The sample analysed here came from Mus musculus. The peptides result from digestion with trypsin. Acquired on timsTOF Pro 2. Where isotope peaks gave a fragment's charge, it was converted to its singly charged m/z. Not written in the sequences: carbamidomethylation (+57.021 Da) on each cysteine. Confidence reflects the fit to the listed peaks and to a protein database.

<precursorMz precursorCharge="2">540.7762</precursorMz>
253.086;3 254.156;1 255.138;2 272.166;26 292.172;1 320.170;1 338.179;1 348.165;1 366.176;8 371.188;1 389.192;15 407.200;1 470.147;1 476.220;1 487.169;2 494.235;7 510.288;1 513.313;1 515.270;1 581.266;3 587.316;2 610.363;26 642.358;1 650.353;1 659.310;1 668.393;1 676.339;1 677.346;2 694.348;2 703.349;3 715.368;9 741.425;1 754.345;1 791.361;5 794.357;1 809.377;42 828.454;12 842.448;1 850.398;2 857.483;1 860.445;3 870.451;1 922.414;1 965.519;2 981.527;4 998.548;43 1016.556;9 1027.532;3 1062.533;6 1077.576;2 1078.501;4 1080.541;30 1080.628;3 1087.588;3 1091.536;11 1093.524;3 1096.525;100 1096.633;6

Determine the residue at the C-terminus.
Residue: arginine (R).

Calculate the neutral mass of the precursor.
The neutral mass is 1079.538 Da, from (m/z − 1.00728) × 2.

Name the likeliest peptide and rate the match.
- DHLQSLDPR, almost certain

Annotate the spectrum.
272.17 (y2), 338.18 (a3), 348.17 (b3-H2O), 366.18 (b3), 476.22 (b4-H2O), 494.24 (b4), 581.27 (b5), 587.32 (y5), 676.34 (b6-H2O), 694.35 (b6), 715.37 (y6), 791.36 (b7-H2O), 809.38 (b7), 828.45 (y7), 965.52 (y8), 1080.54 (p)

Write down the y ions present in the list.
y2, y5, y6, y7 and y8.

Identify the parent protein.
G patch domain-containing protein 8 (Gpatch8, A2A6A1), residues 597 to 605.

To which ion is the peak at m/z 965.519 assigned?
Ion y8 is the peak at m/z 965.519: the last 8 residues (HLQSLDPR), charge 1+.